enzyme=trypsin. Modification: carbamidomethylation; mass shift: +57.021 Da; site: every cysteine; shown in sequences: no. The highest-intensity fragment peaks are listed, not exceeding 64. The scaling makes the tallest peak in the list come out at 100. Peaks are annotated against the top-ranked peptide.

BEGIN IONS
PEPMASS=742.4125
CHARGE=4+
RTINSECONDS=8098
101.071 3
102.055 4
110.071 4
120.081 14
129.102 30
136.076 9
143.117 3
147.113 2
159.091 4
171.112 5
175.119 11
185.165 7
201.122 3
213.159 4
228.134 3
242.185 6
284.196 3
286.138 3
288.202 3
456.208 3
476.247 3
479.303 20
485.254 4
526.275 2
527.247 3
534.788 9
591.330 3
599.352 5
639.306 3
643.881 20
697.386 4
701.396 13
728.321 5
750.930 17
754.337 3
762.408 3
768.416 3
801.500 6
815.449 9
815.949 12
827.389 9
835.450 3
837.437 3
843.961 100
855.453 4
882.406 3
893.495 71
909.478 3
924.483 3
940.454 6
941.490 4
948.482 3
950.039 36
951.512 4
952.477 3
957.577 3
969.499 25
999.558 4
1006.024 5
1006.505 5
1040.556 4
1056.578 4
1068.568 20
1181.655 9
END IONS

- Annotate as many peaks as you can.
  y1 +R (175.119); y7 (801.500); y8²⁺ +R (479.303); y11²⁺ +TLD (643.881); y12²⁺ +D (701.396); y13²⁺ +V (750.930); y14²⁺ +E (815.449); y15²⁺ +G (843.961); y16²⁺ +V (893.495); y17²⁺ +L (950.039); b2 +KI (242.185); b7 (697.386); b9 +AS (855.453); b10 +N (969.499); b10²⁺ (485.254); b11 +V (1068.568); b11²⁺ (534.788); b12 +L (1181.655); b12²⁺ (591.330); y15-NH3²⁺ (835.450); b10-NH3 (952.477); b10-H2O²⁺ (476.247); b11-NH3²⁺ (526.275); int(VA-CO) (143.117); int(VA) (171.112); int(VL-CO) (185.165); int(VL) (213.159); int(IVA) (284.196); int(VGE) (286.138); int(PTGAE) (456.208); int(PTGAEA) (527.247); imm E (102.055); imm F (120.081); y14²⁺+i (815.949)

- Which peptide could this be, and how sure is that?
  KIPTGAEASNVLVGEVDTLDRPIVAFVR
How sure: high
Runners-up: n/a

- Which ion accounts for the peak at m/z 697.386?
  m/z 697.386 is assigned as b7, that is, the first 7 residues (KIPTGAE), charge 1+.